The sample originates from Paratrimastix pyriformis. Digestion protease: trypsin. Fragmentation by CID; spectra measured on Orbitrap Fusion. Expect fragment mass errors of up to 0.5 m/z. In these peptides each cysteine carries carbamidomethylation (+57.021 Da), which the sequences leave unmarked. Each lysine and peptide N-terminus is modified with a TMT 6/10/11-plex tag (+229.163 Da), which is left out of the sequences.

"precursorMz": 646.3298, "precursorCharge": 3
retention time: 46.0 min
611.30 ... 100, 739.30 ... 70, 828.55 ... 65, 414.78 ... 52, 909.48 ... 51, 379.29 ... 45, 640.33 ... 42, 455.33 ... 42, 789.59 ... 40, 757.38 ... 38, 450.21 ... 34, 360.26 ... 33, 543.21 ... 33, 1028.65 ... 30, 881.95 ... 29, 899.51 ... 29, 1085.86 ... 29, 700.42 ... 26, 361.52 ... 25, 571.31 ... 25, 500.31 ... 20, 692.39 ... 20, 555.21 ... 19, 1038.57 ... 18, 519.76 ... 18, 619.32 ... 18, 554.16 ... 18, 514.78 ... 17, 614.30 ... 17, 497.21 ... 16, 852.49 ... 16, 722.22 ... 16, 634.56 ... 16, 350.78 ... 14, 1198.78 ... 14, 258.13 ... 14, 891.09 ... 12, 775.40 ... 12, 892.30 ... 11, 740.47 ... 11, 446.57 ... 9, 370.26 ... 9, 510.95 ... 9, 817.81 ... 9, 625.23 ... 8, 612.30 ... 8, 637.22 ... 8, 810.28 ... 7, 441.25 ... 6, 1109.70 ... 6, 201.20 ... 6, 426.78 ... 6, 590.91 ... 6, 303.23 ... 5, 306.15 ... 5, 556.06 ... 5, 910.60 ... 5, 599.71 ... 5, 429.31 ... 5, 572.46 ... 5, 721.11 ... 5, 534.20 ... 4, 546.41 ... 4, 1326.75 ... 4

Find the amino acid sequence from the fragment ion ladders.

From precursor m/z 646.3298 and charge 3+, the neutral mass comes to 1935.968 Da.

The y-ion series, read from the C-terminus, with a start of 19.018 (water plus a proton):
y2 303.23: +284.21 = maybe F + H, or H + M(+15.99), or Q + R; order not shown
y3 360.26: +57.03 = G
y4 497.21: +136.95 = H
y5 554.16: +56.95 = G
y6 611.30: +57.14 = G
y7 739.30: +128.00 = Q
y8 852.49: +113.19 = L/I
y9 909.48: +56.99 = G
y10 1038.57: +129.09 = E
y11 1109.70: +71.13 = A
Mass difference, last y ion to MH+: 827.27 = a gap (residues unknown)

b fragments, read from the N-terminus, starting with one proton (1.007):
b2 429.31: +428.30 = maybe A + Q, after taking off the terminal +229.16; order not shown
b3 500.31: +71.00 = A
b4 571.31: +71.00 = A
b5 700.42: +129.11 = E
b6 757.38: +56.96 = G
b7 828.55: +71.17 = A
b8 899.51: +70.96 = A
b9 1028.65: +129.14 = E
b11 1198.78: +170.13 = maybe A + V, or G + L/I; order not shown
b12 1326.75: +127.97 = Q

Partial sequence: <gap 428.30>AAEGAAEGLQGGHG<gap 284.21>. Mass does not tell L from I, so L stands for either.

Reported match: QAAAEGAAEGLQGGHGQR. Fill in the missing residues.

(tmt)-QA accounts for the 428.30 gap (calc. 428.259).
QR accounts for the 284.21 gap (calc. 284.160).
Peptide mass: 1935.971 Da (calculated).

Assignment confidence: 99%
Marked peaks:
611.30 y6
739.30 y7
828.55 b7
414.78 b7++
909.48 y9
379.29 b6++
640.33 precursor-H2O+++
455.33 y9++
789.59 b15++
757.38 b6
360.26 y3
543.21 b10++
1028.65 b9
881.95 b17++
899.51 b8
700.42 b5
571.31 b4
500.31 b3
692.39 b13++
555.21 y11++
1038.57 y10
519.76 y10++
619.32 y13++
554.16 y5
514.78 b9++
497.21 y4
852.49 y8
350.78 b5++
1198.78 b11
740.47 y7 isotope
510.95 y10-H2O++
817.81 b16++
612.30 y6 isotope
1109.70 y11
426.78 y8++
303.23 y2
306.15 y6++
910.60 y9 isotope
599.71 b11++
429.31 b2
572.46 b4 isotope
721.11 b14++
534.20 b10-H2O++
546.41 y11-H2O++
1326.75 b12